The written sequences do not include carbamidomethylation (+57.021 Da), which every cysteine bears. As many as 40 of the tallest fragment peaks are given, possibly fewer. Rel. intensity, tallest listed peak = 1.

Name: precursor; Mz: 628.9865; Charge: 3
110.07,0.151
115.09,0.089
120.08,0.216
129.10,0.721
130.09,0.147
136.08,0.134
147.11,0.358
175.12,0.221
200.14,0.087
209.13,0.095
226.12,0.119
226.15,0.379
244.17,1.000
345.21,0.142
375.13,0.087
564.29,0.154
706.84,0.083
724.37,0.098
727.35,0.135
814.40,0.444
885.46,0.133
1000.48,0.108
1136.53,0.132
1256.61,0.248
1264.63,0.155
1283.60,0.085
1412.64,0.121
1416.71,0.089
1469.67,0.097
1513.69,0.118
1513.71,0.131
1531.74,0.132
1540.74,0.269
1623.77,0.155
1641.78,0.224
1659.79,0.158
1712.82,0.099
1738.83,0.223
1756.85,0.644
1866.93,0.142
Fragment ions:
147.11: y1 +K
244.17: y2 +P
345.21: y3 +T
1416.71: y12
1531.74: y13 +D
1659.79: y14 +Q
1756.85: y15 +P
226.15: b2 +KP
1264.63: b11
1540.74: b13 +FE
1641.78: b14 +T
1738.83: b15 +P
129.10: y1-H2O
130.09: y1-NH3
1513.71: y13-H2O
209.13: b2-NH3
226.12: b4-H2O++
1623.77: b14-H2O
724.37: internal PQDNLR
120.08: F immonium
Sequence: KPQDNLRPEGEFETPK
Confidence in the match: 99%
PTMs: none
Elemental formula: C82H129N23O28
Precursor mass error: -0.0 ppm
Matched intensity: 66%
Cleavages seen: 8 of 15
Neutral mass: 1883.938 Da
Order not fixed by the main ion series: N5-E11, F12-E13

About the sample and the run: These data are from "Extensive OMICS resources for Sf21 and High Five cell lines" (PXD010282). Organisms in this study: Spodoptera frugiperda and Trichoplusia ni. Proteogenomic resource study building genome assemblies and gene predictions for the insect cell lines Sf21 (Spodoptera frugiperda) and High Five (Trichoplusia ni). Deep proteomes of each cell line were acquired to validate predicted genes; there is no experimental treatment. Sample conditions: strain: Sf21; material: cells; extract: tryptic peptides, high pH reversed-phase prefractionated; method: MaxQuant Andromeda peak list, HCD FTMS. Peptides were generated by digestion with trypsin. Multiply charged fragments may be listed at their singly charged m/z, since the data were charge-deconvoluted.